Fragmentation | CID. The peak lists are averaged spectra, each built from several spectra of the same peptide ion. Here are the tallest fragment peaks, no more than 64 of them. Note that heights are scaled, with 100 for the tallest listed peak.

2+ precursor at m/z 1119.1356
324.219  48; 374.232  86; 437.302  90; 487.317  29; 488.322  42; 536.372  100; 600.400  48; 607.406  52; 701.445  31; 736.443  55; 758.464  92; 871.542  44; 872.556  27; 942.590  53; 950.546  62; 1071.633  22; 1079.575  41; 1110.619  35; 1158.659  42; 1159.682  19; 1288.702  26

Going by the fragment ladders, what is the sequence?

Converting the precursor at m/z 1119.1356 (2+) to neutral mass gives 2236.257 Da.

y-ion series, C-terminus onward, starting at 19.018 (water plus a proton):
y 374.232: +355.214 = residues not identified by this step
y 487.317: +113.085 = L/I
y 600.400: +113.083 = L/I
y 701.445: +101.045 = T
y 758.464: +57.019 = G
y 871.542: +113.078 = L/I
y 942.590: +71.048 = A
y 1071.633: +129.043 = E
y 1158.659: +87.026 = S
MH+ exceeds the last y ion by 1078.60, corresponding to residues not identified by this step

b series | from N-terminus | start H+ (1.007):
b 324.219: +323.212 = residues not identified by this step
b 437.302: +113.083 = L/I
b 536.372: +99.070 = V
b 607.406: +71.034 = A
b 736.443: +129.037 = E
b 950.546: +214.103 = possibly D + V
b 1079.575: +129.029 = E

Reading, N- to C-terminus: <323.212>LVAE<214.103>ESEALGTLL<355.214> (unresolved stretches are given as masses). L stands for leucine or isoleucine, which have the same mass.

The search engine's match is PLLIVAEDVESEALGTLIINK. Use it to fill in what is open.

The gap of 323.212 is PLL, calculated 323.221.
The gap of 214.103 is DV, calculated 214.095.
The gap of 355.214 is INK, calculated 355.222.
Whole peptide: calculated 2236.257 Da, measured 2236.257.

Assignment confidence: confident
Ion assignments:
b3+ 324.219
y3+ 374.232
b4+ 437.302
y4+ 487.317
b5+ 536.372
y5+ 600.400
b6+ 607.406
y6+ 701.445
b7+ 736.443
y7+ 758.464
y8+ 871.542
y8+ isotope 872.556
y9+ 942.590
b9+ 950.546
y10+ 1071.633
b10+ 1079.575
parent-NH3++ 1110.619
y11+ 1158.659